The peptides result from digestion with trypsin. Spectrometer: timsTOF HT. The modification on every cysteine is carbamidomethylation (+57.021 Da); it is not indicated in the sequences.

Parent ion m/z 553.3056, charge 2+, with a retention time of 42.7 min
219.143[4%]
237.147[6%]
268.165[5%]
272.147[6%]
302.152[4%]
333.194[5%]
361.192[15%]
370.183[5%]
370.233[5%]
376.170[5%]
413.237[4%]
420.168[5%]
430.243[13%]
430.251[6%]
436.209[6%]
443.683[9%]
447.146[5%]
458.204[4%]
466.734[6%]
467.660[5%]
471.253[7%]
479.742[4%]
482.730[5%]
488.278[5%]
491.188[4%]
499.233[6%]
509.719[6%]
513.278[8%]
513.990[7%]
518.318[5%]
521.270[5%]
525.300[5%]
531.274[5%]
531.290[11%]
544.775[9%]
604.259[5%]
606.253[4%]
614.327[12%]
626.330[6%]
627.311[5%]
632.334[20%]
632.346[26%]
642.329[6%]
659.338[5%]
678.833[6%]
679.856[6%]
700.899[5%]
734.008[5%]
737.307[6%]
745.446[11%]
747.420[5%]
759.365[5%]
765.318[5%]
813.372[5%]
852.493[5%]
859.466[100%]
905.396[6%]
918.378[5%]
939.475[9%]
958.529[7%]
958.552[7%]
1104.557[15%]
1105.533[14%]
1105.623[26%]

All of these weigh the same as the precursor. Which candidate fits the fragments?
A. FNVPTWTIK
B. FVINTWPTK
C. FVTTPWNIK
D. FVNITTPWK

FVNITTPWK, candidate D.

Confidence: 99%
Peak annotations: y2 = 333.194 | b3 = 361.192 | internal ITTP = 413.237 | y3 = 430.243 | y8-NH3++ = 471.253 | y4-H2O = 513.278 | y4 = 531.290 | y5-H2O = 614.327 | y5 = 632.346 | b6-NH3 = 659.338 | y7 = 859.466 | y8 = 958.529